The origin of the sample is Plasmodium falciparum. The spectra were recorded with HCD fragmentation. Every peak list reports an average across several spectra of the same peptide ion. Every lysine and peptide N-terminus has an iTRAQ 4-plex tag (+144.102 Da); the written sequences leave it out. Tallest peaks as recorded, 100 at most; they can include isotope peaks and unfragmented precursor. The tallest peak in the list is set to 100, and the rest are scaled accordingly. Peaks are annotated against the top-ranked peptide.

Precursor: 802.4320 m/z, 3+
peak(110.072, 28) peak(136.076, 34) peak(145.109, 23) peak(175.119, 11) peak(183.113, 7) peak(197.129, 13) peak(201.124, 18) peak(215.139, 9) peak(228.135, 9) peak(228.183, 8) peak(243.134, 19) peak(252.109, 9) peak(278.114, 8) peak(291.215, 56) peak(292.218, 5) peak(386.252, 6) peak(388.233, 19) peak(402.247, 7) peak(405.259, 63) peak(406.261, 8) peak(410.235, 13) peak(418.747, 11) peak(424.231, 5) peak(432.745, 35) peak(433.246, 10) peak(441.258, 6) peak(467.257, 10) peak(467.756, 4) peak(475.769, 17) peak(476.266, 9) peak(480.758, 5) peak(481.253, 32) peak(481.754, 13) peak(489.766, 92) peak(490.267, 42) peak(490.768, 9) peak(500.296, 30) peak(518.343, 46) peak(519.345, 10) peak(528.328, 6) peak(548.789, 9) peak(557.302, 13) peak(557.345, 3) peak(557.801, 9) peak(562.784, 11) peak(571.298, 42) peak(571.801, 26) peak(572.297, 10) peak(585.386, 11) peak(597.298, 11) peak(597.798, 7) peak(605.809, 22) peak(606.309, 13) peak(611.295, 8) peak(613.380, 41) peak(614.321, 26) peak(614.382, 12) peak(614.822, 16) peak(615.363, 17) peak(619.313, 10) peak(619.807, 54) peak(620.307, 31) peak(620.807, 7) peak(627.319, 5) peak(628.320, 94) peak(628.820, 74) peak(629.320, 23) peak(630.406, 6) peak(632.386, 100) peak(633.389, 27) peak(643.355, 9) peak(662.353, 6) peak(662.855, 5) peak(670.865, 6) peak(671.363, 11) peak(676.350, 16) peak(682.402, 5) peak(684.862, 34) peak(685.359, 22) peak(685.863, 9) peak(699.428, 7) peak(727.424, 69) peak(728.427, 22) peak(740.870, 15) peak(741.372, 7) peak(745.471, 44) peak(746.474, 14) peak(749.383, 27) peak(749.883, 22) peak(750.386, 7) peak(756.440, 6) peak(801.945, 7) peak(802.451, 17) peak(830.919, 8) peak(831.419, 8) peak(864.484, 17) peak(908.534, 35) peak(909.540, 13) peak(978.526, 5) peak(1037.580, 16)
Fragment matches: 291.215: y1 +K | 405.259: y2 +N | 518.343: y3 +L | 632.386: y4 +N | 745.471: y5 +I | 908.534: y6 +Y | 1037.580: y7 +E | 386.252: b2 +LQ | 500.296: b3 +N | 613.380: b4 +L | 727.424: b5 +N | 864.484: b6 +H | 432.745: b6^2+ | 978.526: b7 +N | 489.766: b7^2+ | 571.298: b8^2+ +Y | 628.320: b9^2+ +N | 684.862: b10^2+ +L | 749.383: b11^2+ +E | 830.919: b12^2+ +Y | 388.233: y2-NH3 | 614.382: y4-H2O | 615.363: y4-NH3 | 424.231: b6-NH3^2+ | 480.758: b7-H2O^2+ | 481.253: b7-NH3^2+ | 562.784: b8-NH3^2+ | 619.313: b9-H2O^2+ | 619.807: b9-NH3^2+ | 676.350: b10-NH3^2+ | 740.870: b11-NH3^2+ | 585.386: a4 | 699.428: a5 | 215.139: LE-CO internal | 228.135: NL internal | 243.134: LE internal | 252.109: NH internal | 278.114: NY internal | 110.072: H immonium | 136.076: Y immonium | 145.109: cleaved tag | 292.218: y1 iso1 | 406.261: y2 iso1 | 433.246: b6^2+ iso1 | 481.754: b7-NH3^2+ iso1 | 490.267: b7^2+ iso1 | 490.768: b7^2+ iso2 | 519.345: y3 iso1 | 571.801: b8^2+ iso1 | 572.297: b8^2+ iso2 | 620.307: b9-NH3^2+ iso1 | 620.807: b9-NH3^2+ iso2 | 628.820: b9^2+ iso1 | 629.320: b9^2+ iso2 | 633.389: y4 iso1 | 685.359: b10^2+ iso1 | 685.863: b10^2+ iso2 | 728.427: b5 iso1 | 741.372: b11-NH3^2+ iso1 | 746.474: y5 iso1 | 749.883: b11^2+ iso1 | 750.386: b11^2+ iso2 | 831.419: b12^2+ iso1 | 909.540: y6 iso1
Rank 1: LQNLNHNYNLEYINLNK - firm
Elemental formula: C102[13C]6H169N29[15N]2O31
Calculated mass: 2404.2743 Da